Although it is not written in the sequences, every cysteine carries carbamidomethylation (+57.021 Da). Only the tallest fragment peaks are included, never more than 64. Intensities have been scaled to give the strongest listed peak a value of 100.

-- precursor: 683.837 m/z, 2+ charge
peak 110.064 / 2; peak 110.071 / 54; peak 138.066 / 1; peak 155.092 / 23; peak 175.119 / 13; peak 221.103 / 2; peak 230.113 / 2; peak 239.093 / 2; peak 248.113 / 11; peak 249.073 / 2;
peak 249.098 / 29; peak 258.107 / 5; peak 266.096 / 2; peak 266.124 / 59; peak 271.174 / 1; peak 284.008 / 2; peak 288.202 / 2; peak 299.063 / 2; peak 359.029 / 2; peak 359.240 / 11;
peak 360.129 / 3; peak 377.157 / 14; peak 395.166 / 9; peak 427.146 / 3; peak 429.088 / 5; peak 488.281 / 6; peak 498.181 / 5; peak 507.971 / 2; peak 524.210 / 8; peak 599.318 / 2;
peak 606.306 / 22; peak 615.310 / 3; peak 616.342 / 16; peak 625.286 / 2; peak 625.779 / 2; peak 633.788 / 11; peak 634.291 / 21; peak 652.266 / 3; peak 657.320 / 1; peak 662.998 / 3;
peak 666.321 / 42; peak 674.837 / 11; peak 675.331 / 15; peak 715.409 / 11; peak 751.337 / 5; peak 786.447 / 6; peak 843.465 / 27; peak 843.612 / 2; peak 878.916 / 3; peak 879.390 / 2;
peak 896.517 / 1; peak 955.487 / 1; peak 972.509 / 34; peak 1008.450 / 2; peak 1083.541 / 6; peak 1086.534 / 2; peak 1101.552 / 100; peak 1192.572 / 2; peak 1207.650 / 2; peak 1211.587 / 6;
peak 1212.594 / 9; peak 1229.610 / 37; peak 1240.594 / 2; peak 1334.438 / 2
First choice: HQEEGAVQEALR
Estimated probability: 0.99
Molecular formula: C56H91N19O21 | Intensity explained: 76% | Source protein: Testis-specific serine kinase substrate (TSKS, Q9UJT2) | Species: Homo sapiens | Order not shown by the fragments: none
Ions assigned: y1 = 175.119, y2 = 288.202, y3 = 359.240, y4 = 488.281, y5 = 616.342, y6 = 715.409, y7 = 786.447, y8 = 843.465, y9 = 972.509, y10 = 1101.552, y11 = 1229.610, y11++ = 615.310, b2 = 266.124, b3 = 395.166, b4 = 524.210, b6 = 652.266, b7 = 751.337, b8 = 879.390, y2-NH3 = 271.174, y5-NH3 = 599.318, y9-NH3 = 955.487, y10-H2O = 1083.541, y11-NH3 = 1212.594, y11-H2O++ = 606.306, b2-H2O = 248.113, b2-NH3 = 249.098, b3-H2O = 377.157, precursor-H2O++ = 674.837, precursor-NH3++ = 675.331, int. QE-CO = 230.113, int. QE = 258.107, imm H = 110.071

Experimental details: The sample was obtained from Homo sapiens. Fragmentation | HCD.